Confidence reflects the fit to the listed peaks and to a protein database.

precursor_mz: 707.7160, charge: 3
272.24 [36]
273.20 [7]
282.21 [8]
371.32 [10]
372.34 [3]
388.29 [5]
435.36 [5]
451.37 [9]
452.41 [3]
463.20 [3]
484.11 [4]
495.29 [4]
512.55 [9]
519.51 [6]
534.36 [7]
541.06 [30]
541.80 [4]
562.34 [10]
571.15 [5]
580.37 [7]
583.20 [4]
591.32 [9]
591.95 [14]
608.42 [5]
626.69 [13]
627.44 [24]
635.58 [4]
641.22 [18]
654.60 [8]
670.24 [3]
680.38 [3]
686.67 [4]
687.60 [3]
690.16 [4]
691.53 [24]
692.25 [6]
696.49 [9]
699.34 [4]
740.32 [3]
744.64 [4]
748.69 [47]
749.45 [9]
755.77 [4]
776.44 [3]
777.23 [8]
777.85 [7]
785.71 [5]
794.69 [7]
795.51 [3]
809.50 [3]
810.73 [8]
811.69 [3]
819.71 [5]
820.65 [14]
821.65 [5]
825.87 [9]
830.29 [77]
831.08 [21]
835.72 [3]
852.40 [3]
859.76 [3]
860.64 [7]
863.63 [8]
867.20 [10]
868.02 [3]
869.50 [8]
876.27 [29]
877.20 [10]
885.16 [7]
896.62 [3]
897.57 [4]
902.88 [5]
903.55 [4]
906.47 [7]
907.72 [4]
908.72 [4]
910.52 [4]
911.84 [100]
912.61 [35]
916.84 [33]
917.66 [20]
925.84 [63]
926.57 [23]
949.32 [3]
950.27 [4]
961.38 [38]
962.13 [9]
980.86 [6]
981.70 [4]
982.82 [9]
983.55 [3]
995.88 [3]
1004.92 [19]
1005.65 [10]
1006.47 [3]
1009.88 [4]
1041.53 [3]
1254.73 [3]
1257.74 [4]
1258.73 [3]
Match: ISVYYNEATGGK[+304.2071]YVPR
Conf.: 0.99
Alternative assignments: none close
Modifications: a TMTpro tag on K12; Theoretical neutral mass: 2120.1227 Da; Precursor mass error: +1.6 ppm; Bond coverage: 12 of 15; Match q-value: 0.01; Protein match: Tubulin beta-5 chain (Tubb5, P69897); Organism: Rattus norvegicus; Observed mass: 2120.126 Da
Peak identities: 911.84 = y13 2+, 830.29 = y12 2+, 925.84 = b14 2+, 748.69 = y11 2+, 961.38 = y14 2+, 272.24 = y2, 916.84 = b14-H2O 2+, 541.06 = b10-H2O 2+ or y7 2+, 876.27 = b13 2+, 691.53 = y10 2+, 1004.92 = y15 2+, 641.22 = y14 3+, 867.20 = b13-H2O 2+, 1005.65 = y6-H2O, 371.32 = y3, 512.55 = y6 2+ or b9-H2O 2+, 591.32 = y8 2+, 282.21 = b3-H2O, 869.50 = b7, 534.36 = y4, 463.20 = b4, 1006.47 = y6-H2O isotope, 1041.53 = b9, 372.34 = y3 isotope

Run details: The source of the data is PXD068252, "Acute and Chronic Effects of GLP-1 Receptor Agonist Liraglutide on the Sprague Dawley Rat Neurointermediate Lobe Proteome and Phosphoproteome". The sample analysed here came from Rattus norvegicus. Recorded for this sample: material: neurointermediate lobe of pituitary; strain: Sprague Dawley; fraction: 10. The digestion used trypsin. MS instrument: Orbitrap Fusion Lumos | fragmentation: CID. Fragments were measured at unit resolution, so match them within 0.5 m/z.